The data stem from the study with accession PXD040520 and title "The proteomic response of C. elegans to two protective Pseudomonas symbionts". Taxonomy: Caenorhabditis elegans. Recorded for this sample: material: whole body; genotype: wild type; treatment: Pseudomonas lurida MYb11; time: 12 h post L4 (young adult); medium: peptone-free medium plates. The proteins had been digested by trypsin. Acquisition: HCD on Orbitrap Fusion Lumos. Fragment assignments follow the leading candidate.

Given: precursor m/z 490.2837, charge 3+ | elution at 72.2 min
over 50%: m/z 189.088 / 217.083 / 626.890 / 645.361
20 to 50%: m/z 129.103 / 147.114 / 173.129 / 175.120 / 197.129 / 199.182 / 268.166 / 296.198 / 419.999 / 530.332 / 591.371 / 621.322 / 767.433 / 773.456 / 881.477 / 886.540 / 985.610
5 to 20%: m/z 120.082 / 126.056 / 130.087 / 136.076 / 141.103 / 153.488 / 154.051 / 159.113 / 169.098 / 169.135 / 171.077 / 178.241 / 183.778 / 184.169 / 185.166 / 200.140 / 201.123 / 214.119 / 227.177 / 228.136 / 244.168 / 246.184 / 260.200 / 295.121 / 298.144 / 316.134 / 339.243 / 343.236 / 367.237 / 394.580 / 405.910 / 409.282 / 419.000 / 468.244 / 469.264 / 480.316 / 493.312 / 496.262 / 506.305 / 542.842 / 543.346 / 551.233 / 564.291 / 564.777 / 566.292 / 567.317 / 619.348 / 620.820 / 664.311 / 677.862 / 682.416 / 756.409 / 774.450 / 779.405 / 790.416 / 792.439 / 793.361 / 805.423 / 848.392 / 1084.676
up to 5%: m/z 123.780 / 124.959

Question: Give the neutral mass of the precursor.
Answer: M = (m/z − 1.00728) × 3 = 1467.829 Da.

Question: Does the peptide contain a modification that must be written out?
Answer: Yes, namely deamidation on N9.

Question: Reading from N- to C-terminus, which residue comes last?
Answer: Residue: lysine (K).

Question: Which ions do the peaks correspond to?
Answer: 147.114 -> y_1 | 246.184 -> y_2 | 173.129 -> y_3++ | 530.332 -> y_5 | 645.361 -> y_6 | 773.456 -> y_7 | 886.540 -> y_8 | 985.610 -> y_9 | 493.312 -> y_9++ | 1084.676 -> y_10 | 542.842 -> y_10++ | 591.371 -> y_11++ | 394.580 -> y_11+++ | 626.890 -> y_12++ | 217.083 -> b_2 | 129.103 -> y_1-H2O | 130.087 -> y_1-NH3 | 189.088 -> a_2 | 141.103 -> int AP-CO | 169.098 -> int AP | 169.135 -> int PV-CO | 197.129 -> int PV | 200.140 -> int QV-CO | 228.136 -> int QV | 268.166 -> int APV | 296.198 -> int PVV | 298.144 -> int EAP | 367.237 -> int APVV | 409.282 -> int PVVL

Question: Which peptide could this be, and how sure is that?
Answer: SEAPVVLKN[+0.9840]GQVVK
Confidence: 0.99